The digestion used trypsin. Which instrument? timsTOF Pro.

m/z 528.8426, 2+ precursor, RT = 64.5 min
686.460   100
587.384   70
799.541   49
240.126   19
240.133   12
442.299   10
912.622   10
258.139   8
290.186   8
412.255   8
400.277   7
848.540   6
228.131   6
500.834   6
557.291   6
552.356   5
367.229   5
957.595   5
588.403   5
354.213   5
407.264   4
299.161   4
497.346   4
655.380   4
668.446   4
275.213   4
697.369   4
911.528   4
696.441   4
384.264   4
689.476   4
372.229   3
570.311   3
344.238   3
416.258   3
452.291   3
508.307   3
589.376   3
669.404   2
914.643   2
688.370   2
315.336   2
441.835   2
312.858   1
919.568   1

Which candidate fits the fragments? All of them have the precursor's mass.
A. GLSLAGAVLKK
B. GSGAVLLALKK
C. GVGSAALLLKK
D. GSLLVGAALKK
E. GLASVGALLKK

GSLLVGAALKK, listed as D.

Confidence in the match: 99%
Assignments:
ion	m/z
b3-H2O	240.13
internal AALK	384.26
y8^2	400.28
y4-NH3	442.30
b5-H2O	452.29
y6	587.38
b8	669.40
y7	686.46
y8	799.54
y9	912.62